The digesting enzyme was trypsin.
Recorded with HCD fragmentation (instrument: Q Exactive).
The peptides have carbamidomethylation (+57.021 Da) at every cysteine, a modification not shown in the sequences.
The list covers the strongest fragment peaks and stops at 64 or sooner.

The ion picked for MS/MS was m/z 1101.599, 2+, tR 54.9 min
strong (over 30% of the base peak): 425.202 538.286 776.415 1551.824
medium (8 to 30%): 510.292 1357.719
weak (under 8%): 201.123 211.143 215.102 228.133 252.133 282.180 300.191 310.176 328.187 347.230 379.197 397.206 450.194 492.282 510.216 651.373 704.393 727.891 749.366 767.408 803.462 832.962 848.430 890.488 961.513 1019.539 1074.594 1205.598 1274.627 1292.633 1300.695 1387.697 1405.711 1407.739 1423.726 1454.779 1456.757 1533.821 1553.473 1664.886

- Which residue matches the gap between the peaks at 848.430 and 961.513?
  The gap amounts to 113.083; the matching residue is leucine or isoleucine (L/I) at residue mass 113.084.

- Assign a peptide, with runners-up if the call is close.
  #1 [Gln->pyro-Glu]-QVVDIIPPGPELLVSEGESIK, 0.99

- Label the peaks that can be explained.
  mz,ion
347.230,y3
749.366,y7
848.430,y8
961.513,y9
1074.594,y10
1300.695,y12
1357.719,y13
1454.779,y14
727.891,y14++
1551.824,y15
776.415,y15++
1664.886,y16
832.962,y16++
310.176,b3
425.202,b4
538.286,b5
651.373,b6
1533.821,y15-H2O
767.408,y15-H2O++
282.180,a3
397.206,a4
510.292,a5
201.123,SI internal
211.143,IP internal
215.102,VD internal
252.133,PPG internal
300.191,LVS internal
328.187,VDI internal

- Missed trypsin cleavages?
  Count: 0.